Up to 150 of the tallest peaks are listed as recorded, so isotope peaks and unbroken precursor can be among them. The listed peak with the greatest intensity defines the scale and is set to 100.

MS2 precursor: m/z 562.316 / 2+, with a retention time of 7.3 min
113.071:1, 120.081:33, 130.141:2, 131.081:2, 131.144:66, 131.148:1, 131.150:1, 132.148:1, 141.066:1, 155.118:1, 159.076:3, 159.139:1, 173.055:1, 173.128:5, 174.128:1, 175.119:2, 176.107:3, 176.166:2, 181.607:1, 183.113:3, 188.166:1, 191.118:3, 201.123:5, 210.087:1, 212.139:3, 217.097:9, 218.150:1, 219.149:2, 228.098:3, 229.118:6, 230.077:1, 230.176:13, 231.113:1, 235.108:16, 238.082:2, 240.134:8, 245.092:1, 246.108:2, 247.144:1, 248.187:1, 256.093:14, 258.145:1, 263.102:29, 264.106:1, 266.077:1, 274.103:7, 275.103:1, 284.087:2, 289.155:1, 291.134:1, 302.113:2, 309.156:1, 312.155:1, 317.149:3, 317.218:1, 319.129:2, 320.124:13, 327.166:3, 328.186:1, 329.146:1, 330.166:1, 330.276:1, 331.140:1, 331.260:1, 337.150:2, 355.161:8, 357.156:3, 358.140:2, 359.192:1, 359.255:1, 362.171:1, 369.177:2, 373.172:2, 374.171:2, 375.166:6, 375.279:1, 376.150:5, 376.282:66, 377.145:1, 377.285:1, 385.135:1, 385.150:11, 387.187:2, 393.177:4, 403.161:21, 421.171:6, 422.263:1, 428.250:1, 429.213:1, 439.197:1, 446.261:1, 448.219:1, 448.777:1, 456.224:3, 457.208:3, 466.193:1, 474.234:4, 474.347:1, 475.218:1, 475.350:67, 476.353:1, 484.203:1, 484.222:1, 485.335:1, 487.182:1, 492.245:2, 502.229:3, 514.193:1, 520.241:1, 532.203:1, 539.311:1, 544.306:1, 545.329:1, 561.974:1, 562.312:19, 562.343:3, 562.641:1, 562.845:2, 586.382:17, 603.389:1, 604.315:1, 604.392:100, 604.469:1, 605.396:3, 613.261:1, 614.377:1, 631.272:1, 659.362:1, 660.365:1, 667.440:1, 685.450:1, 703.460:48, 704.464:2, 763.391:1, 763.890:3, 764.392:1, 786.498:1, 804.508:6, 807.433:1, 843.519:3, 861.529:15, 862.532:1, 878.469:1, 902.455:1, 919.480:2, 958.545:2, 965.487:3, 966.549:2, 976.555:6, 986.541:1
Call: FDGTVEVK(tmt)
Match probability: 0.99
Runners-up: -
Modifications: a TMT 6/10/11-plex tag on K8
Formula: C48[13C]4H83N10[15N]O16
Calculated monoisotopic mass: 1122.6124 Da
Matched intensity: 76%
Bonds covered: 7 of 7
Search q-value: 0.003
Measured neutral mass: 1122.617 Da
Order taken from the database: none
Ions assigned: 604.392 y3+, 475.350 y2+, 376.282 y1+, 131.144 tag reporter, 703.460 y4+, 120.081 Imm-F, 263.102 b2+, 403.161 b4-H2O+, 586.382 y3-H2O+, 235.108 a2+, 861.529 y6+, 256.093 DGT-H2O internal, 320.124 b3+, 240.134 GTV-H2O internal, 274.103 DGT internal, 229.118 VE internal, 804.508 y5+, 421.171 b4+, 976.555 y7+, 201.123 TV internal, 173.128 TV-CO internal, 393.177 a4+, 159.076 GT internal, 183.113 TV-H2O internal, 605.396 y3+ isotope, 843.519 y6-H2O+, 502.229 b5-H2O+, 492.245 a5+, 130.141 tag reporter, 131.081 GT-CO internal, 387.187 GTVE internal, 373.172 DGTV internal, 302.113 b3-H2O+, 704.464 y4+ isotope, 958.545 y7-H2O+, 258.145 GTV internal, 476.353 y2+ isotope, 377.285 y1+ isotope, 173.055 DG internal, 359.255 y1-NH3+, 685.450 y4-H2O+, 631.272 b6-H2O+, 786.498 y5-H2O+, 422.263 y6-H2O++, 132.148 tag reporter isotope, 312.155 TVE-H2O internal, 131.148 tag reporter, 245.092 b2-H2O+, 330.166 TVE internal, 141.066 GT-H2O internal, 131.150 tag reporter, 328.186 VEV internal, 520.241 b5+, 862.532 y6+ isotope, 264.106 b2+ isotope

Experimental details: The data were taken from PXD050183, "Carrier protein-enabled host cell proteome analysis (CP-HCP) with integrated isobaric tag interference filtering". Sample species: Escherichia coli. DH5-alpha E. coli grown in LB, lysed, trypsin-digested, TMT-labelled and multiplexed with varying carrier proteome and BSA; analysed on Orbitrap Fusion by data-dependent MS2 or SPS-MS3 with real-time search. Recorded for this sample: strain: DH5-alpha; material: cell lysate digest; medium: LB broth. Digestion protease: trypsin. Spectra from Orbitrap Fusion, fragmentation method HCD.